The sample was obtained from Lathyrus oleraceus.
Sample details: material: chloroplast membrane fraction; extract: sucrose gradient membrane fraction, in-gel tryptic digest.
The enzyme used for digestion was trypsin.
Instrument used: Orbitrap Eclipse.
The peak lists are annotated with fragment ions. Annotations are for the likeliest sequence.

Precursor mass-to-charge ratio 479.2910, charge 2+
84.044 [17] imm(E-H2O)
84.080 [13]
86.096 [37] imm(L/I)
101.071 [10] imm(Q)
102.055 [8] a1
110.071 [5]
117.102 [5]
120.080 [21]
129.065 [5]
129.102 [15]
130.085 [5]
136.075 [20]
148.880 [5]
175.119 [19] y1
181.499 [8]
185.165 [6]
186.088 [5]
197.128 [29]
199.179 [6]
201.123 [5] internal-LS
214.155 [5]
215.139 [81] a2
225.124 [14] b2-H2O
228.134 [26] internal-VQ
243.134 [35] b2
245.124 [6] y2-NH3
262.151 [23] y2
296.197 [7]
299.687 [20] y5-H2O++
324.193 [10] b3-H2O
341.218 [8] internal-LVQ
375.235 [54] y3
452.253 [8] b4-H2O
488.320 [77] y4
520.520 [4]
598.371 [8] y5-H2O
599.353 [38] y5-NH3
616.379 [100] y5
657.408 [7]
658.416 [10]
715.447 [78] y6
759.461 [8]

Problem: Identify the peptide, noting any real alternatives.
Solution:
1. ELVQILSR - 0.99

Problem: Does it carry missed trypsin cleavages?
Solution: Missed sites: 0.